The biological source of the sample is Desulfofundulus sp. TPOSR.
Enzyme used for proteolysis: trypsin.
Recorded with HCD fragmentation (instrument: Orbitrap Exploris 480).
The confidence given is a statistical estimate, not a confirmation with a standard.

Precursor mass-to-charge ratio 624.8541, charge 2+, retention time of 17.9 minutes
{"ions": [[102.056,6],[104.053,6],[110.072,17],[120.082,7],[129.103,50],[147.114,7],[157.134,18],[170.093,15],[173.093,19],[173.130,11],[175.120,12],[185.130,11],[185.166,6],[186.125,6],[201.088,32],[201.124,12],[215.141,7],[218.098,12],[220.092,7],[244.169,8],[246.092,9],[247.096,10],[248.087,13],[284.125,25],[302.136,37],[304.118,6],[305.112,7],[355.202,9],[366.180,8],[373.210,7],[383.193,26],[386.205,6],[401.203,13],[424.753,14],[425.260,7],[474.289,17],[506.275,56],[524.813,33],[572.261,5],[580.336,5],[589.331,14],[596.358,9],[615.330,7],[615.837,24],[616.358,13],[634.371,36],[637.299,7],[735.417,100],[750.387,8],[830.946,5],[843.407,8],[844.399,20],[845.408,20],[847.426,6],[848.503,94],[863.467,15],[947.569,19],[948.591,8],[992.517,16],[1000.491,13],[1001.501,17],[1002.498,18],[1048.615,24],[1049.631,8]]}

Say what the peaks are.
175.120 -> y1; 506.275 -> y4; 634.371 -> y5; 735.417 -> y6; 848.503 -> y7; 424.753 -> y7(2+); 947.569 -> y8; 474.289 -> y8(2+); 1048.615 -> y9; 524.813 -> y9(2+); 589.331 -> y10(2+); 201.088 -> b2; 302.136 -> b3; 401.203 -> b4; 615.330 -> b6; 616.358 -> y5-H2O; 580.336 -> y10-H2O(2+); 284.125 -> b3-H2O; 383.193 -> b4-H2O; 173.093 -> a2; 373.210 -> a4; 173.130 -> internal TV-CO; 201.124 -> internal TV; 215.141 -> internal LT; 102.056 -> imm E; 120.082 -> imm F

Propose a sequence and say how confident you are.
AETVLTKPSFR (99%)

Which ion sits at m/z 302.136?
At m/z 302.136: b3, corresponding to the first 3 residues (AET), charge 1+.

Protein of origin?
Abasic site processing protein (SAMN02745219_01266, A0A1M6ET10, Desulfofundulus thermosubterraneus), residues 24 to 34.